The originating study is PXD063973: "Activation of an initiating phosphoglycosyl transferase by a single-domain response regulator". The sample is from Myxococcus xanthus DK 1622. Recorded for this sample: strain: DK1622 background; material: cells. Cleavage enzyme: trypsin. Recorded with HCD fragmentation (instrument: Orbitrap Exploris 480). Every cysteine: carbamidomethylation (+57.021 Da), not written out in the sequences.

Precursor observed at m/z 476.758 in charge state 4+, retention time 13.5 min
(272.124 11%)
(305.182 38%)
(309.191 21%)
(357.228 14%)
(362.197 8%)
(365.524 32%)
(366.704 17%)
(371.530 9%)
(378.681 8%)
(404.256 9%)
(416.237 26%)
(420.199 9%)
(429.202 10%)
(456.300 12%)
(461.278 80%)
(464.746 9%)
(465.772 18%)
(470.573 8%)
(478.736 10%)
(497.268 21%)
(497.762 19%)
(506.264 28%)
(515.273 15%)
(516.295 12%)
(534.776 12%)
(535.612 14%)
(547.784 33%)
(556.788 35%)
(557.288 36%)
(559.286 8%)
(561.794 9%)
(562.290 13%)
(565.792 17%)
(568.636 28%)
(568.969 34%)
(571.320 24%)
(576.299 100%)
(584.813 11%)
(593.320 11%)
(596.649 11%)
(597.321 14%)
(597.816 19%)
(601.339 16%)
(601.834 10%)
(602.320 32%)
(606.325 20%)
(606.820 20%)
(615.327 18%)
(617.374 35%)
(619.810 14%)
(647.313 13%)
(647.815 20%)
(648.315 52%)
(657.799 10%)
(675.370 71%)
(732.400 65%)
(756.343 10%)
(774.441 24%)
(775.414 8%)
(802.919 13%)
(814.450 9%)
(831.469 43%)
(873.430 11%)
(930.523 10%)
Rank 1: RVTVDKDNTTVVDGVGTK
Assignment confidence: 99%
Mods: none; Elemental formula: C79H138N24O30; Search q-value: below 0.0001; Protein's organism: Myxococcus xanthus
Peak assignments: 576.299 [y6] | 461.278 [y5] | 675.370 [y7] | 305.182 [y3] | 557.288 [b10-NH3²⁺] | 556.788 [b10-H2O²⁺] | 506.264 [b9-H2O²⁺] | 774.441 [y8] | 571.320 [b5] | 606.820 [b11-NH3²⁺] | 606.325 [b11-H2O²⁺] | 615.327 [b11²⁺] | 565.792 [b10²⁺] | 515.273 [b9²⁺] | 357.228 [b3] | 456.300 [b4] | 272.124 [int. VDG] | 464.746 [b8²⁺] | 404.256 [y4] | 814.450 [b7] | 559.286 [y6-NH3]